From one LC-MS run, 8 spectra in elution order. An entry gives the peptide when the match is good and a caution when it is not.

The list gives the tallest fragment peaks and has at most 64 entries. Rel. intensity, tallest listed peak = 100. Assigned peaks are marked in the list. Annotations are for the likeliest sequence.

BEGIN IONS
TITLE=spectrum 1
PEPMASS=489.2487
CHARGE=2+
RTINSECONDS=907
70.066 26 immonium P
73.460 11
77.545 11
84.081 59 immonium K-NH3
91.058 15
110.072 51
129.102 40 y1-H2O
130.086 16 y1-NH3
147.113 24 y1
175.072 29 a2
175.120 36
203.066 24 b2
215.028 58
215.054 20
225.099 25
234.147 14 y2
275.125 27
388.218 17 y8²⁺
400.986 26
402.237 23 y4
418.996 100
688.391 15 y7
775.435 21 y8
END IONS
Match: DSSGTKPASK
How sure: 99%
Precursor error: +0.3 ppm; Cleavages seen: 5 of 9; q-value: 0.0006; Protein match: Host cell factor 1 (Hcfc1, Q61191); Residues: 2016-2025

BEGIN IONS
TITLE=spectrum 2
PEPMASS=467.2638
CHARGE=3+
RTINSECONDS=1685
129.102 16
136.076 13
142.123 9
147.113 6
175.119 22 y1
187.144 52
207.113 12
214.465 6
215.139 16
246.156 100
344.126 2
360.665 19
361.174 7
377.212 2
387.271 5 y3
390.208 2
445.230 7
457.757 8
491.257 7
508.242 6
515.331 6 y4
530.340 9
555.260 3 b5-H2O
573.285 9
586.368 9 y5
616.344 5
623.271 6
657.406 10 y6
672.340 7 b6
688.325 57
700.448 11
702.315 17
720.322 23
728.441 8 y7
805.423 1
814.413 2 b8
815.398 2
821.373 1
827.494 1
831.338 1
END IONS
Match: QRNSSVAAAQLVR
How sure: 99%
Precursor error: +0.3 ppm; Cleavages seen: 6 of 12; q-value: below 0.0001; Protein match: Terminal uridylyltransferase 4 (Tut4, B2RX14); Residues: 1381-1393

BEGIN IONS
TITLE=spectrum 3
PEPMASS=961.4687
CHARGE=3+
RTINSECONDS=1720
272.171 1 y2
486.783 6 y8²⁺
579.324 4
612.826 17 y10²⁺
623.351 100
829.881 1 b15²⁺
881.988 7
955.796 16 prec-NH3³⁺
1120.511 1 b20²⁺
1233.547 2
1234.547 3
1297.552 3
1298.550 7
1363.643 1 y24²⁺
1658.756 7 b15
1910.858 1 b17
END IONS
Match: RTGYEQFHSGPSPVDHDSLESKRPR
How sure: 60%

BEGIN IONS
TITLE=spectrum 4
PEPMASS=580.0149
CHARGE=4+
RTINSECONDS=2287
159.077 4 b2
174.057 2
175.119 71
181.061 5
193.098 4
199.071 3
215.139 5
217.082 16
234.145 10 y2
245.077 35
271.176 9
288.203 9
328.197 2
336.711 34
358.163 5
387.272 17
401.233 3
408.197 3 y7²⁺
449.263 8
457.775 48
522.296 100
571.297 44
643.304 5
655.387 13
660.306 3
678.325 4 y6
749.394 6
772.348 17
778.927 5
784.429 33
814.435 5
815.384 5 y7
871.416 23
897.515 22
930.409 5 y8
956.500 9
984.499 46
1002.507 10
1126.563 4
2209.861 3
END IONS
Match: TGYEQFHSGPSPVDHDSLESK
How sure: 90%
Precursor error: +0.4 ppm; Cleavages seen: 5 of 20; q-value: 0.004; Protein match: Nuclear receptor corepressor 1 (Ncor1, Q5RIM6); Residues: 88-108

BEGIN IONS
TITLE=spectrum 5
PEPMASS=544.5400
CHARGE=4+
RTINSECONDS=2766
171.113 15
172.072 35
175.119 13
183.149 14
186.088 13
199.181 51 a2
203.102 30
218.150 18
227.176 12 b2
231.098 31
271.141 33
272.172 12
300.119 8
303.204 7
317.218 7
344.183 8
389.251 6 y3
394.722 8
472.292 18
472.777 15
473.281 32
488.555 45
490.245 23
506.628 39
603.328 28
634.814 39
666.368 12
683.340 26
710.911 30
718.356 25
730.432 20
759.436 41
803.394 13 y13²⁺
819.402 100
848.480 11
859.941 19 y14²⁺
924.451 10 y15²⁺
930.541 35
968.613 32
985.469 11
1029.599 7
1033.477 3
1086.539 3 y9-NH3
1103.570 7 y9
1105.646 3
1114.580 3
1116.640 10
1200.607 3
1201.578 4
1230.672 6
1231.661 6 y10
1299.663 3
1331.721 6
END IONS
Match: LITELMNEKNTLQEENKK
How sure: 90%
Precursor error: +2.6 ppm; Cleavages seen: 7 of 17; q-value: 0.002; Protein match: DNA endonuclease RBBP8 (Rbbp8, Q80YR6); Residues: 116-133

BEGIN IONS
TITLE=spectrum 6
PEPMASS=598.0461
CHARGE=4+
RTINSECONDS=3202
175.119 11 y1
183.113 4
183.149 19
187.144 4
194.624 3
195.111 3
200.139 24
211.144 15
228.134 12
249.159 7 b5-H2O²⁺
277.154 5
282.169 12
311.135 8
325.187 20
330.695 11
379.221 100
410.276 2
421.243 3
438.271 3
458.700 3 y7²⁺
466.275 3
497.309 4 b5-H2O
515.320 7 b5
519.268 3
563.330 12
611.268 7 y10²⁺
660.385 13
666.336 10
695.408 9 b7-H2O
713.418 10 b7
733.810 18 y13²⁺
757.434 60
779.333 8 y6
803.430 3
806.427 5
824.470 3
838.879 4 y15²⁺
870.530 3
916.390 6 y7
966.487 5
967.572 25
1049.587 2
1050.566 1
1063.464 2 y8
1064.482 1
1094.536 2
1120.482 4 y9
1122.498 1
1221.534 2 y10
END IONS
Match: KLTATPTPLGGMTGFHMQTEDR
How sure: 90%
Precursor error: -0.5 ppm; Cleavages seen: 9 of 21; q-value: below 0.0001; Protein match: Splicing factor 3B subunit 1 (Sf3b1, Q99NB9); Residues: 430-451
Likely interfering peptide: NLPLPPPPPPR (2+), giving b2 = 228.13, b3 = 325.19, b4 = 438.27, y4 = 466.28, y5 = 563.33, y6 = 660.39, y7 = 757.43, y9 = 967.57

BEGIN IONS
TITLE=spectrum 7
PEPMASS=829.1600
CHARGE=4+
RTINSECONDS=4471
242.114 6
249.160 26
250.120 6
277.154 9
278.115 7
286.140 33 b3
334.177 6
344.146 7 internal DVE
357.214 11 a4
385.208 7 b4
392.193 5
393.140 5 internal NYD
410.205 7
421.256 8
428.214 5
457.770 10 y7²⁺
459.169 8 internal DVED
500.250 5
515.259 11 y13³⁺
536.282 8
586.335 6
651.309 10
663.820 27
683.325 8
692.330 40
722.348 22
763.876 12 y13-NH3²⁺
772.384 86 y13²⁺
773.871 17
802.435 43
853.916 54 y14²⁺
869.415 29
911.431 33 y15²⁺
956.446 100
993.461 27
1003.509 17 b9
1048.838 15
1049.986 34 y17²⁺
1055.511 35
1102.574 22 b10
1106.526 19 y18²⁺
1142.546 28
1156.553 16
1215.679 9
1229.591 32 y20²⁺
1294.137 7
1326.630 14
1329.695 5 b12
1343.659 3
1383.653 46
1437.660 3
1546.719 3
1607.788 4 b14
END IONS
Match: GLDVEDVKFVINYDYPNSSEDYIHRIGR
How sure: 90%
Precursor error: +1.7 ppm; Cleavages seen: 11 of 27; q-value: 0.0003; Protein match: Probable ATP-dependent RNA helicase DDX5 (Ddx5, Q61656); Residues: 404-431

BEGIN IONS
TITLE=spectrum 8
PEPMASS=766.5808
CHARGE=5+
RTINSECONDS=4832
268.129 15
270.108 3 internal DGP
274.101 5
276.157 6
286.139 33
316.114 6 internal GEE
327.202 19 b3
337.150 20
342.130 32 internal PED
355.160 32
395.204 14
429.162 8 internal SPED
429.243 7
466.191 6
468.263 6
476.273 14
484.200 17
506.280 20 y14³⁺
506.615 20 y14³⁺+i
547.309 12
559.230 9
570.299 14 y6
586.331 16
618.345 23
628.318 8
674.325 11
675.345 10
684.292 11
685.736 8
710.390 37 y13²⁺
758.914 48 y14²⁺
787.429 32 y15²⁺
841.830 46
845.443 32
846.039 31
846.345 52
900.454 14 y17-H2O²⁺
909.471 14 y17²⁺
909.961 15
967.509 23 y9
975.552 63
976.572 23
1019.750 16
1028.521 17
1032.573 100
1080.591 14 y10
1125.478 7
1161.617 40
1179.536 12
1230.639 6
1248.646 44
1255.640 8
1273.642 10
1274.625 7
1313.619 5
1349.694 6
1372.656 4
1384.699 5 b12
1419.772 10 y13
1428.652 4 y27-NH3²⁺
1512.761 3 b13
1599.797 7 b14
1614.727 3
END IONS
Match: LNVWDLSKIGEEQSPEDAEDGPPELLFIHGGHTAK
How sure: 90%
Precursor error: +0.9 ppm; Cleavages seen: 11 of 34; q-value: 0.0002; Protein match: Histone-binding protein RBBP4 (Rbbp4, Q60972); Residues: 342-376

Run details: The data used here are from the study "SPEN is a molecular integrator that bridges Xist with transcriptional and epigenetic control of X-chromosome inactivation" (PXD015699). organism=Mus musculus. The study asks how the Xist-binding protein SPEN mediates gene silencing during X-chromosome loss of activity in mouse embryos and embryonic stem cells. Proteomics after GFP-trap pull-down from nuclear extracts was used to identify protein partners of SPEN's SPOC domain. Conditions of this sample: material: nuclear extract; extract: GFP-trap immunoprecipitate. The proteins had been digested by trypsin. The fragmentation method was HCD, and the measurements were made on Q Exactive HF-X.